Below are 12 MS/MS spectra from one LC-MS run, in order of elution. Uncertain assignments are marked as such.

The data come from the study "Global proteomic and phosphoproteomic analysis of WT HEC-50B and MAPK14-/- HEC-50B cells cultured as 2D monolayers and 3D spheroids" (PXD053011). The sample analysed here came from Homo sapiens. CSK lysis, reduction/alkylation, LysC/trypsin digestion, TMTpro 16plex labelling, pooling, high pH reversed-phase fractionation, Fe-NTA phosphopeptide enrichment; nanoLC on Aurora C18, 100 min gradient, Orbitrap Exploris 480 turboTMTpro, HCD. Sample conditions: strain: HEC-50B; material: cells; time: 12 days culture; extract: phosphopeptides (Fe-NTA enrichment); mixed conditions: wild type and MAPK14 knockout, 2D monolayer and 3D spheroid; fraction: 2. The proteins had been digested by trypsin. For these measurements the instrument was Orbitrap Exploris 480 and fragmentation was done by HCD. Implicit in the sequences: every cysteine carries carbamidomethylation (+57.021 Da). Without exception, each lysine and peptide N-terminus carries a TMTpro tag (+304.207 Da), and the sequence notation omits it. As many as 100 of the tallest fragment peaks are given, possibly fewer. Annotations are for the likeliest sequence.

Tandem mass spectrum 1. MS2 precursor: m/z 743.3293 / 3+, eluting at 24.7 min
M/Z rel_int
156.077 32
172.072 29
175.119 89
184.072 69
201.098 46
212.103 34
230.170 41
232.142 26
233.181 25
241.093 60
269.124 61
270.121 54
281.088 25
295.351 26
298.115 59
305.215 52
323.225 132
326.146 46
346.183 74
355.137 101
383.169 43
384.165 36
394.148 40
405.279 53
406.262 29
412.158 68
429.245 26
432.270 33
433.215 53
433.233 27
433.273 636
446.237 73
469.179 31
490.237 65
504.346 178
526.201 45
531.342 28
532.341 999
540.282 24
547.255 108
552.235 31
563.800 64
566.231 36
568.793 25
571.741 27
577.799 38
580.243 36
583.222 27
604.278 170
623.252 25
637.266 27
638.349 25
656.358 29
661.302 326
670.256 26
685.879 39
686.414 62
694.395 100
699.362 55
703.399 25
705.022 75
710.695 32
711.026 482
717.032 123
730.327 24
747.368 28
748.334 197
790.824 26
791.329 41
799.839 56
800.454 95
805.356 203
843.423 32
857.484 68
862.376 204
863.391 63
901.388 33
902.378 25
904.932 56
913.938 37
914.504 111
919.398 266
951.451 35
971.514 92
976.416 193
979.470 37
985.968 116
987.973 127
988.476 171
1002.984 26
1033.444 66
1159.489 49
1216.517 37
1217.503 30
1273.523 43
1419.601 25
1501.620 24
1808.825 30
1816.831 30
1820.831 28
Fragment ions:
int GGG: 172.07
y1: 175.12
int PGG: 212.10
y2: 232.14
int PGGG: 269.12
intact tag: 305.22
int PGGGG: 326.15
y4: 346.18
int PGGGGG: 383.17
a1: 405.28
y5: 433.22
b1: 433.27
y6: 490.24
a2: 504.35
b2: 532.34
y7: 547.26
y17-H3PO4^2: 580.24
y8: 604.28
y19-H3PO4^2: 637.27
y9: 661.30
b4: 686.41
y10-H2O: 730.33
y10: 748.33
y24-H3PO4^2: 799.84
b6: 800.45
y11: 805.36
b7: 857.48
y12: 862.38
y13-H2O: 901.39
y13-NH3: 902.38
b8: 914.50
y13: 919.40
b9: 971.51
y14: 976.42
y15: 1033.44
y17-H3PO4: 1159.49
y18-H3PO4: 1216.52
y19-H3PO4: 1273.52
y23-H3PO4: 1501.62
Call: QVPGGGGGGGS(+79.97)GGGGGSGGGGSGGGR, secure, 99%

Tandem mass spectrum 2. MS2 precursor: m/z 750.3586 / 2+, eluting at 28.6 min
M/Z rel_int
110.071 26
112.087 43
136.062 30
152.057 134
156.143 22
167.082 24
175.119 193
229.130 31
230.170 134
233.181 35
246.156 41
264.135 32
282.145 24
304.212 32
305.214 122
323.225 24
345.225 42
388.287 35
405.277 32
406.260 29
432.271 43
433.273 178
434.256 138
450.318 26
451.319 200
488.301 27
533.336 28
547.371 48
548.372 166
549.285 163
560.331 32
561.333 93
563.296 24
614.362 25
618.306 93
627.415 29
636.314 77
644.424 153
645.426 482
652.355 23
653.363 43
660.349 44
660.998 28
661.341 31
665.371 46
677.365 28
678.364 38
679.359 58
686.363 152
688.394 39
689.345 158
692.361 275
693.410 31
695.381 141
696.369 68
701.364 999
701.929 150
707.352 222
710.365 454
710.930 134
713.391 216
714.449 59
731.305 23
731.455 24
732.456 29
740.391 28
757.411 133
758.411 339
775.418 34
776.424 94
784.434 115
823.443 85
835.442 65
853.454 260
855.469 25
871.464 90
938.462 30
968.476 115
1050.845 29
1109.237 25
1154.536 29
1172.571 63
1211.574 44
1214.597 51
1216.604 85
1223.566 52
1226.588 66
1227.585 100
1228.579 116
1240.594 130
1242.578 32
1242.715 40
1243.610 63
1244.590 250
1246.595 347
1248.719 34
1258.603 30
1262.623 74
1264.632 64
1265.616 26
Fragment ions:
immonium R-NH3: 112.09
y1: 175.12
y2-NH3: 229.13
y2: 246.16
int PPS-H2O: 264.14
int PPS: 282.15
intact tag: 305.21
y3: 345.23
a1: 406.26
b1: 434.26
b2: 549.29
b3-H3PO4: 618.31
b4-H3PO4: 689.35
y7-H2O: 695.38
y7-NH3: 696.37
parent-H3PO4^2: 701.36
y7: 713.39
y8: 784.43
y9-H3PO4: 853.45
y10-H3PO4: 968.48
Call: EDS(+79.97)APPSSVAR, favoured, 70%; or EDSAPPSS(+79.97)VAR, outside chance, 15%; or EDSAPPS(+79.97)SVAR, outside chance, 10%
These differ only in where the modification sits.

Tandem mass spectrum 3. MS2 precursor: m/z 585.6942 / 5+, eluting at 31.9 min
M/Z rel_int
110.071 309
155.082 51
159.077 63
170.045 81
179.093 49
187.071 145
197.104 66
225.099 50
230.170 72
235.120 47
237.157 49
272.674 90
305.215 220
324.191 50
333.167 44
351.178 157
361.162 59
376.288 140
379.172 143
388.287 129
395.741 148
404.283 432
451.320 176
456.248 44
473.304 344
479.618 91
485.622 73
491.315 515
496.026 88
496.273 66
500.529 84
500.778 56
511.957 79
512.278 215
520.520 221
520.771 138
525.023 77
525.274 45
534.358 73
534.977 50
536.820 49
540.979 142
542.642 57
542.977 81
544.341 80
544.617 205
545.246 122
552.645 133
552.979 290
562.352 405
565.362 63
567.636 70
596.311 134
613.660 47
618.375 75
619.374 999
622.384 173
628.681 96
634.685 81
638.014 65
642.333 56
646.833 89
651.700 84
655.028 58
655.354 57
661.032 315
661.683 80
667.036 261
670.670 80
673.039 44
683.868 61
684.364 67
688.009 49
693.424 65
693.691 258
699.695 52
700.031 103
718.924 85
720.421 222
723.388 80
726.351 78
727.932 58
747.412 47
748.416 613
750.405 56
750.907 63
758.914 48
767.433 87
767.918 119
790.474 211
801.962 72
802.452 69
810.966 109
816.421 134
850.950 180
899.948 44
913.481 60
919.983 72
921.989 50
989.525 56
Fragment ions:
immonium H: 110.07
int PG: 155.08
int SA: 159.08
int GE: 187.07
int SH-CO: 197.10
int SH: 225.10
int HP: 235.12
intact tag: 305.22
a1: 376.29
int PGSH: 379.17
y5^2: 395.74
b1: 404.28
y1: 451.32
y9^3: 456.25
b2-H2O: 473.30
b2: 491.32
y11^3: 512.28
a3: 534.36
b3-H2O: 544.34
b3: 562.35
y2: 565.36
b4: 619.37
y3: 622.38
b11-H3PO4^2: 646.83
y9^2: 683.87
y9^2 13C: 684.36
y4: 693.42
y11-H3PO4^2: 718.92
a5: 720.42
y17^3: 726.35
b5: 748.42
y11-H2O^2: 758.91
y11^2: 767.92
y5: 790.47
y13-H3PO4^2: 850.95
b8: 989.53
Call: VSAGEPGSHPS(+79.97)PAPRRS(+79.97)PAGNK, secure, 98%

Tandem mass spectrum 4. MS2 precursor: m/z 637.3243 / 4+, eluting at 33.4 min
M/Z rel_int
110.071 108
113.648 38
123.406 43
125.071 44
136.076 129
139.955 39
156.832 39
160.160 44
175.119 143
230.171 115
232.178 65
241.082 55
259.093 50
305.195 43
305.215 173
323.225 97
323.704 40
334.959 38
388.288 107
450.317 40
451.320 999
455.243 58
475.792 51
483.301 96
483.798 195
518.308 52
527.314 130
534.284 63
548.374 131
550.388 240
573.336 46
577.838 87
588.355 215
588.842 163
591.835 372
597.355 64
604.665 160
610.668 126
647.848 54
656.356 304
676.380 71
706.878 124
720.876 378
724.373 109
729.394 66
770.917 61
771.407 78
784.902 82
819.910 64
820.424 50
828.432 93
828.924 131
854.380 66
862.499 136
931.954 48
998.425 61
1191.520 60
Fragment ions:
int EE-H2O: 241.08
int EE: 259.09
intact tag: 305.22
y1: 451.32
b3^2: 483.80
b4-H2O^2: 518.31
b4^2: 527.31
b2: 534.28
y2: 550.39
b5^2: 591.84
b6-NH3^2: 647.85
b6^2: 656.36
b7^2: 720.88
b8^2: 784.90
b9-NH3^2: 819.91
Call: NDKSEEEQSSS(+79.97)SVK, outside chance, 30%; or NDKSEEEQSSSS(+79.97)VK, outside chance, 30%; or NDKSEEEQSS(+79.97)SSVK, outside chance, 20%; or NDKSEEEQS(+79.97)SSSVK, outside chance, 15%
These differ only in where the modification sits.

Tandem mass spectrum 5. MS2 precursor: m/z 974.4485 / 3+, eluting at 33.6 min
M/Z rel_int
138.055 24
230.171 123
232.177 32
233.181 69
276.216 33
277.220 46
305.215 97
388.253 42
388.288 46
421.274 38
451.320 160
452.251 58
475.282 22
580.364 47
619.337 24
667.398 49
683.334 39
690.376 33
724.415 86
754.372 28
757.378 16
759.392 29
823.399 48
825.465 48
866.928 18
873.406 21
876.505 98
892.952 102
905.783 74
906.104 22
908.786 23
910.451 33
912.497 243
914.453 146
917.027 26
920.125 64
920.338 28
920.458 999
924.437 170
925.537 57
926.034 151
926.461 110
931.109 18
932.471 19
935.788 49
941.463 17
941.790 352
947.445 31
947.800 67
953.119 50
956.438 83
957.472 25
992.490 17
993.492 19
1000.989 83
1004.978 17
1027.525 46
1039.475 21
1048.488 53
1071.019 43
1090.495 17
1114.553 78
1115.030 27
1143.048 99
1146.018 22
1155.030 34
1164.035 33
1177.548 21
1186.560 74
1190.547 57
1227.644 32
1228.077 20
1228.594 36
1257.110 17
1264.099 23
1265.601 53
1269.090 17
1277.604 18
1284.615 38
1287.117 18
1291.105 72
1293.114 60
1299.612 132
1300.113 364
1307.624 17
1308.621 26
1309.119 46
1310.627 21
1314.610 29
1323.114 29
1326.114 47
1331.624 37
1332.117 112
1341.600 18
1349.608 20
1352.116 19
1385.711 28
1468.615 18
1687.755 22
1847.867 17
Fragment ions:
intact tag: 305.22
y1: 451.32
b1: 452.25
b2-CH4SO: 475.28
y2: 580.36
b4-CH4SO: 619.34
y3: 667.40
b4: 683.33
b5-CH4SO: 690.38
y4: 724.42
b5: 754.37
b6-H3PO4: 823.40
y5: 825.47
y14^2: 892.95
y6: 912.50
parent-H3PO4^3: 941.79
parent-CH4SO^3: 953.12
b16-H3PO4^2: 956.44
y15^2: 957.47
y16^2: 1000.99
y7: 1027.53
b8-H3PO4: 1039.48
y18-H3PO4^2: 1071.02
y8: 1114.55
y20-H3PO4^2: 1143.05
y21-H3PO4^2: 1186.56
y9: 1227.64
y11: 1385.71
Call: M(+15.99)SGSAS(+79.97)SENREGTLSDSTGSEK, probable, 95%

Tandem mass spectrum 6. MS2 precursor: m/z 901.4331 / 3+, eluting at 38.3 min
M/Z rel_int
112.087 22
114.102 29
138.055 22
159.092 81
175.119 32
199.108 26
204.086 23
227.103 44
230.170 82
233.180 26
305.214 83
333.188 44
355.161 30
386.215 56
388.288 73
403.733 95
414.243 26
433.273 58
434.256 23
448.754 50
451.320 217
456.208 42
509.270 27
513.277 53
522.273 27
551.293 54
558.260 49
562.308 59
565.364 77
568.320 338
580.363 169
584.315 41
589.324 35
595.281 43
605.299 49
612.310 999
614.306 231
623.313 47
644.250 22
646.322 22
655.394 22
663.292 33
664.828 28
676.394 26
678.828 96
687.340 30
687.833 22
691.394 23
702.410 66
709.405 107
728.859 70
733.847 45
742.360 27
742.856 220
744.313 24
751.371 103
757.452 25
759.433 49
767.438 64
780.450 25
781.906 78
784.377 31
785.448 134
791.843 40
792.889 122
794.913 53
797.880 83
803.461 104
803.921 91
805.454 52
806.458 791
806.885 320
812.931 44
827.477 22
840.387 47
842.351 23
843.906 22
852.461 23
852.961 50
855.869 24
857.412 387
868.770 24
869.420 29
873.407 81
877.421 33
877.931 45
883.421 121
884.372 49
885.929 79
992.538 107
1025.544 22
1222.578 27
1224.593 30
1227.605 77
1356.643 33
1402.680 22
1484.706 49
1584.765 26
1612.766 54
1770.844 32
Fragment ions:
immonium R-NH3: 112.09
immonium W: 159.09
intact tag: 305.21
y4^2: 403.73
b5^2: 414.24
b6-H3PO4^2: 448.75
y1: 451.32
b7-H3PO4^2: 513.28
y2: 580.36
b9-H3PO4^2: 614.31
b3: 655.39
b9^2: 663.29
b10-H3PO4^2: 678.83
y3-H2O: 691.39
y3: 709.41
b11-H3PO4^2: 742.86
b11^2: 791.84
y4: 806.46
b12-H3PO4^2: 806.89
b5: 827.48
b12^2: 855.87
parent-H3PO4^3: 868.77
y5: 992.54
b7-H3PO4: 1025.54
b9-H3PO4: 1227.61
b10-H3PO4: 1356.64
b11-H3PO4: 1484.71
b12-H3PO4: 1612.77
Call: RGHTAS(+79.97)ESDEQQWPEEK, secure, 98%

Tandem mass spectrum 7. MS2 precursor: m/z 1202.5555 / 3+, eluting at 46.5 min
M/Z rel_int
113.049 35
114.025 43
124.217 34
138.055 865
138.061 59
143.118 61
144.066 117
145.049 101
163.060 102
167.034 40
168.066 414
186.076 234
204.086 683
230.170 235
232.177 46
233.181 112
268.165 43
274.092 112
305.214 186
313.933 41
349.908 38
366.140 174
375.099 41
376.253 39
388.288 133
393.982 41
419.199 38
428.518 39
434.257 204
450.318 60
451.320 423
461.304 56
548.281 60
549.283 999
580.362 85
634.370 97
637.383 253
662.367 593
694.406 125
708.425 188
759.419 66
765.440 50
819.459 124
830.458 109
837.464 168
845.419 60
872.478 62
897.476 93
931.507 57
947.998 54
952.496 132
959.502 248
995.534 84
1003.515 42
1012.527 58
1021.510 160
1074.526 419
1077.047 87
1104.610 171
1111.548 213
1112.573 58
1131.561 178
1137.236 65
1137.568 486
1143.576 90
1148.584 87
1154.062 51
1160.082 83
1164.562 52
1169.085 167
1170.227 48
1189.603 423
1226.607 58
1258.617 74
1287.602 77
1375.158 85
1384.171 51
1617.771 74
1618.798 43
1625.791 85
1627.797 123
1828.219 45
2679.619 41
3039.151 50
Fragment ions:
intact tag: 305.21
b1: 434.26
y1: 451.32
b2: 549.28
y2: 580.36
a3: 634.37
y3: 637.38
b3: 662.37
y4: 708.43
b4: 759.42
y5-H2O: 819.46
b5: 830.46
y5: 837.46
a6: 931.51
y6: 952.50
b6: 959.50
b13-NH3^2: 1003.52
y7-H3PO4: 1021.51
y14-H3PO4^2: 1074.53
y9-H3PO4: 1189.60
Call: EDLPAENGETKTEES(+79.97)PAS(+79.97)DEAGEK, probable, 85%; or EDLPAENGETKT(+79.97)EESPAS(+79.97)DEAGEK, outside chance, 10%
These differ only in where the modification sits.

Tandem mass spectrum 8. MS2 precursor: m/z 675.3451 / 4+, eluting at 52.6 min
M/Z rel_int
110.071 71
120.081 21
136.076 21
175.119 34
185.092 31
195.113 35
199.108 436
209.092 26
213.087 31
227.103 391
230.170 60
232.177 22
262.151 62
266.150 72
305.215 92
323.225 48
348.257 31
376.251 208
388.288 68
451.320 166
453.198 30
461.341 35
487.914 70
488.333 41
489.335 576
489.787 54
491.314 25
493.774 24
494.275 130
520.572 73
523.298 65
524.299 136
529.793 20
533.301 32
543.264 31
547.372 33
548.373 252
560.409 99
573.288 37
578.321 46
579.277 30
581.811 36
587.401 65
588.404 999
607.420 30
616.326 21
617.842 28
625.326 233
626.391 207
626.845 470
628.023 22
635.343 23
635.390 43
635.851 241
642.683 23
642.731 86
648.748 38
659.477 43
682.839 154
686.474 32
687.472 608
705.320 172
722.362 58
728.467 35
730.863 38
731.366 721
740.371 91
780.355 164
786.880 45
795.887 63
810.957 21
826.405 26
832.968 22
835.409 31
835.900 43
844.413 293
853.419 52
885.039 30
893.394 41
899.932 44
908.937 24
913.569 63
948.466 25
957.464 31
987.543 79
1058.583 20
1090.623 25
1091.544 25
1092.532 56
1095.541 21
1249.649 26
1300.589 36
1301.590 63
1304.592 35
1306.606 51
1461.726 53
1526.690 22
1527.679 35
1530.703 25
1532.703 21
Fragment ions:
int PD-CO: 185.09
int PE-CO: 199.11
int PE-H2O: 209.09
int PD: 213.09
int PE: 227.10
intact tag: 305.22
a1: 348.26
b1: 376.25
y1: 451.32
int PEPE: 453.20
a2: 461.34
b2: 489.34
y5^2: 489.79
y10^3: 520.57
y6-H3PO4^2: 524.30
a3: 560.41
y6^2: 573.29
y7-H3PO4^2: 581.81
b3: 588.40
y2: 607.42
y8-H3PO4^2: 625.33
a4: 659.48
y9-H3PO4^2: 682.84
b4: 687.47
y10-H3PO4^2: 731.37
y10^2: 780.36
y11-H3PO4^2: 795.89
y12-H3PO4^2: 844.41
y12^2: 893.39
y13-H3PO4^2: 908.94
b6: 913.57
y14-H3PO4^2: 957.46
y8-H3PO4: 1249.65
y10-H3PO4: 1461.73
Call: ALVVPEPEPDSDS(+79.97)NQERK, secure, 98%

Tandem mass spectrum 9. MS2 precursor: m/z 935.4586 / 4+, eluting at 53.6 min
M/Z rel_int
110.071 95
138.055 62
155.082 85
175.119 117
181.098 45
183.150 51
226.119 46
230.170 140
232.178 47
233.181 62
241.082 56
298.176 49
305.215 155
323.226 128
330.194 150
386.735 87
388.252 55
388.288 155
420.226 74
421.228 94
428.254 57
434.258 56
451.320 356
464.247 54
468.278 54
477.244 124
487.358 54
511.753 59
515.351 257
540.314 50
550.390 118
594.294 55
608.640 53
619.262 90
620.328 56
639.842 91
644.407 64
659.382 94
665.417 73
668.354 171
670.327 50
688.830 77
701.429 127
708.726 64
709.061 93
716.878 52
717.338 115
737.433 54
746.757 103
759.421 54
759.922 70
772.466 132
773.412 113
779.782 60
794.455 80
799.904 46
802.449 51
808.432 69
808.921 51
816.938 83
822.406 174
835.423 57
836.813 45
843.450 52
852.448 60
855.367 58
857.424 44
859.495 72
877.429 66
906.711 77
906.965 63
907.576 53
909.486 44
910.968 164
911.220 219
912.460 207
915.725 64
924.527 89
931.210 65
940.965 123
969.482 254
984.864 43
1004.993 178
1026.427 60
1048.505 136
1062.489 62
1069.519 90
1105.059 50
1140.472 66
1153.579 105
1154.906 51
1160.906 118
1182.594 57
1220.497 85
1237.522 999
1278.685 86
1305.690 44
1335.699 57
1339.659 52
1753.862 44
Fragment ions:
int GP: 155.08
y1: 175.12
int PLS: 298.18
intact tag: 305.22
b3-H3PO4^2: 330.19
b4-H3PO4^2: 386.74
b5-H2O^2: 477.24
b7-H2O^2: 594.29
y18^3: 608.64
y15^2: 619.26
b9-H3PO4^2: 639.84
int GPGK: 644.41
b3-H3PO4: 659.38
b10-H3PO4^2: 668.35
y21^3: 670.33
b9^2: 688.83
b11-H3PO4^2: 716.88
b10^2: 717.34
b4-H3PO4: 772.47
b12-H3PO4^2: 773.41
b13-H3PO4^2: 816.94
b12^2: 822.41
y16^2: 835.42
b14-H3PO4^2: 852.45
y9: 855.37
b13-NH3^2: 857.42
b16-H3PO4^2: 909.49
parent-H3PO4^4: 910.97
parent-H3PO4^4 13C: 911.22
y18^2: 912.46
parent-NH3^4: 931.21
y19^2: 940.97
y20^2: 969.48
y21^2: 1004.99
y12: 1026.43
y22^2: 1048.51
y23^2: 1105.06
y14: 1140.47
y24^2: 1153.58
y15-NH3: 1220.50
y15: 1237.52
b9-H3PO4: 1278.69
b10-H3PO4: 1335.70
Call: RES(+79.97)LTSFGNGPLSAGGPGKPGGGGGGSGSSSMSR, probable, 90%

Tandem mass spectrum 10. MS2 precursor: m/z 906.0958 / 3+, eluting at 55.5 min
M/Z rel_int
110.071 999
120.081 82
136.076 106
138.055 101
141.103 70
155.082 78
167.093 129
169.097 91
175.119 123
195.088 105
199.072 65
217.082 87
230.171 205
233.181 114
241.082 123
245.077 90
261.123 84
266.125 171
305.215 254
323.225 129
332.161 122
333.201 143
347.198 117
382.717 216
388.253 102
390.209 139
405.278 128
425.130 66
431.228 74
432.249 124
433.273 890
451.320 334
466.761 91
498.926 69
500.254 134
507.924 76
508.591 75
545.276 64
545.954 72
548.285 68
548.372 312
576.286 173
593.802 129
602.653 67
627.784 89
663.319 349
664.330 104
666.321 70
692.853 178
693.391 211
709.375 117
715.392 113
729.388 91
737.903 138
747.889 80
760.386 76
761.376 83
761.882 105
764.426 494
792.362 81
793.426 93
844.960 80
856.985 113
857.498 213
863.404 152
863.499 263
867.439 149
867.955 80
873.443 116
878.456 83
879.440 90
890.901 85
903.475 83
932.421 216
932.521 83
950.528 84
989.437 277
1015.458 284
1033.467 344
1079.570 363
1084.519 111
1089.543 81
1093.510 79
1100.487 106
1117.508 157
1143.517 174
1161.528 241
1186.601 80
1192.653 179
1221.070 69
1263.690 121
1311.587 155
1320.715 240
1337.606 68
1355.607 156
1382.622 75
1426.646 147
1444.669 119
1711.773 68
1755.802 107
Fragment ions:
immonium H: 110.07
immonium Y: 136.08
int GH-CO: 167.09
y1: 175.12
int GH: 195.09
int SE-H2O: 199.07
int SE: 217.08
int PY: 261.12
int HQ: 266.13
intact tag: 305.22
y6^2: 332.16
y4: 390.21
a1: 405.28
int PYAV: 431.23
b1: 433.27
y5: 576.29
y6: 663.32
b3: 693.39
b11^2: 729.39
b4: 764.43
y7: 792.36
b12^2: 793.43
y8: 863.40
b5: 863.50
parent-H3PO4^3: 873.44
b14-H3PO4^2: 878.46
y9-H3PO4: 932.42
b6-H2O: 932.52
b6: 950.53
y10-H3PO4: 1033.47
b7: 1079.57
y21-H3PO4^2: 1093.51
y11-H3PO4: 1161.53
b8: 1192.65
b9: 1263.69
b10: 1320.72
y13-H3PO4: 1355.61
y14-H3PO4: 1426.65
y17-H3PO4: 1755.80
Call: QPYAVSELAGHQTS(+79.97)AESWGTGR, probable, 95%

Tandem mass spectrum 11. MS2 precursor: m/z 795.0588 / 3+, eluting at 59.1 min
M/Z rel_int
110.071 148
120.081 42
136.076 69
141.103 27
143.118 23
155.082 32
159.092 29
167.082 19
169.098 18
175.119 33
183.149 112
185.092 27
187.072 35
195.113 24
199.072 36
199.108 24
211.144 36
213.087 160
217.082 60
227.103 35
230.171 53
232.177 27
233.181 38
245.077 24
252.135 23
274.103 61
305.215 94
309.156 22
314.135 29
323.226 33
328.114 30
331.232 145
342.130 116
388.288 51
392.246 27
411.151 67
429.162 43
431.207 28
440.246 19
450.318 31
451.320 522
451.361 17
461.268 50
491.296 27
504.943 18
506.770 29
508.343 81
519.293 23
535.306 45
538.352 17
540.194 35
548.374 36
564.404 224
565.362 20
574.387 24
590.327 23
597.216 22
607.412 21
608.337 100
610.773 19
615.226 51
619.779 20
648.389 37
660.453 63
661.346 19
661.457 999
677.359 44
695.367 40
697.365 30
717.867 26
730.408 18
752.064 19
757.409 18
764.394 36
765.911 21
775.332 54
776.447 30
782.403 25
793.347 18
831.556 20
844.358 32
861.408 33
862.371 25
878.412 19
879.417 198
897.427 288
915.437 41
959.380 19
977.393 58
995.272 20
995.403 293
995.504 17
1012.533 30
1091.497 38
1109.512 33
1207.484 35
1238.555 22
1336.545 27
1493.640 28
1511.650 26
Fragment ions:
immonium F: 120.08
int IP-CO: 183.15
int DP-CO: 185.09
int EG: 187.07
int ES-H2O: 199.07
int IP: 211.14
int DP: 213.09
int ES: 217.08
int DE: 245.08
int SEG: 274.10
intact tag: 305.22
int DPD: 328.11
y3^2: 331.23
int PDE: 342.13
b1: 392.25
int PDES: 429.16
y1: 451.32
b2-H3PO4: 461.27
y2: 564.40
b3-H3PO4: 608.34
int PDESEG: 615.23
y3: 661.46
b4-H3PO4: 695.37
b4-H2O: 775.33
b5-H3PO4: 782.40
b4: 793.35
y5: 831.56
b5-H2O: 862.37
b6-H3PO4: 897.43
b6-H2O: 977.39
b6: 995.40
b8-H3PO4: 1109.51
b8: 1207.48
b9-H3PO4: 1238.56
b12-H3PO4: 1511.65
Call: SS(+79.97)FSSDPDESEGIPLK, probable, 95%

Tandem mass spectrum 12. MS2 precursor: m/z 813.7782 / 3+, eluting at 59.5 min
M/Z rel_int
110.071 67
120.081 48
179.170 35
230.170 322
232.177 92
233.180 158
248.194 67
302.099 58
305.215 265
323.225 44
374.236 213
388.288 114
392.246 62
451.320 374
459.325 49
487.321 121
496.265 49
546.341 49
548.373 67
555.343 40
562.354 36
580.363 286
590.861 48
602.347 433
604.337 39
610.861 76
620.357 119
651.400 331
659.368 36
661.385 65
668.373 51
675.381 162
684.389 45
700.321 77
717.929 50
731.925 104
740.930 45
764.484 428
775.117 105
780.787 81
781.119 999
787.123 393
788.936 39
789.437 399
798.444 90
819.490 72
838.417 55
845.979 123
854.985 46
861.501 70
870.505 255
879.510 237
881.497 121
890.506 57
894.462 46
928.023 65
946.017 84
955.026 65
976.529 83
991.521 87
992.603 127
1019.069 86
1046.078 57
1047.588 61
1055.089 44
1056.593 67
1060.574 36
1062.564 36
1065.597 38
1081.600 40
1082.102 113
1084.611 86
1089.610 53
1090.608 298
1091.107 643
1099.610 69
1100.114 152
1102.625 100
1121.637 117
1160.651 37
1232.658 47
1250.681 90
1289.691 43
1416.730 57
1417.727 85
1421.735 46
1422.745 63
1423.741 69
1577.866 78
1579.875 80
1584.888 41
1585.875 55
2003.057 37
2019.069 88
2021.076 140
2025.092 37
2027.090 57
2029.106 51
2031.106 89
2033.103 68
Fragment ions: no assignments
Call: not identified